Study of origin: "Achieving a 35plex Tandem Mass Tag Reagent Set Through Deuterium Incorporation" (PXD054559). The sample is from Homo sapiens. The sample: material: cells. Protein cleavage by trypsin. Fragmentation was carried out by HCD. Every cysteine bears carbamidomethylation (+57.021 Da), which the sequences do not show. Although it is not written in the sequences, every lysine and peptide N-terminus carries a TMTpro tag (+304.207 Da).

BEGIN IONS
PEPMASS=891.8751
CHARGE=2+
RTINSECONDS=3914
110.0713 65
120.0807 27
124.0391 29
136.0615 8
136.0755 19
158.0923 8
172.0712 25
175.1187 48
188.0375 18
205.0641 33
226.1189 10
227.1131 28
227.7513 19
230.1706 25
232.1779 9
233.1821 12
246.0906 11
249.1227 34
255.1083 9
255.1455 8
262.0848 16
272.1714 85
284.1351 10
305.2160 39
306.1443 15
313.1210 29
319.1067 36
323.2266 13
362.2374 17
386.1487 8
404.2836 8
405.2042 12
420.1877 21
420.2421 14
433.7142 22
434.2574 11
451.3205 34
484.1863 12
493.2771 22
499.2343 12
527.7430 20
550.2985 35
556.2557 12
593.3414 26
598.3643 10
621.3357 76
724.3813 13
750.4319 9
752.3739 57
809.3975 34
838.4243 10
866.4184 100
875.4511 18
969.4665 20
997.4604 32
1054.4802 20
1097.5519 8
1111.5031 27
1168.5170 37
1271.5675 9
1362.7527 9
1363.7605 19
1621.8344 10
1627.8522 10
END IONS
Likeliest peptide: GMGAMGGMGGGMGGGM[Oxidation]F
Match probability: 0.99
Modified residues: oxidation on M16
Intensity explained: 53%
Bonds covered: 13 of 16
Protein match: 60 kDa heat shock protein, mitochondrial (HSPD1, P10809)
Position in protein: 557-573
Neutral mass: 1781.736 Da
Cleavage: one end was not made by the enzyme
Assigned peaks: y2 +M[Oxidation]F at 313.1210 | y5 +GGG at 484.1863 | b1 +G at 362.2374 | b2 +M at 493.2771 | b3 +G at 550.2985 | b4 +A at 621.3357 | b5 +M at 752.3739 | b6 +G at 809.3975 | b7 +G at 866.4184 | b8 +M at 997.4604 | b9 +G at 1054.4802 | b10 +G at 1111.5031 | b11 +G at 1168.5170 | y2-CH4SO at 249.1227 | y3-CH4SO at 306.1443 | y5-CH4SO at 420.1877 | a4 at 593.3414 | a5 at 724.3813 | a7 at 838.4243 | a8 at 969.4665 | int GGG at 172.0712 | int MGG at 246.0906 | int GGM[Oxidation] at 262.0848 | int GGGM[Oxidation] at 319.1067 | immonium F at 120.0807 | cleaved tag at 305.2160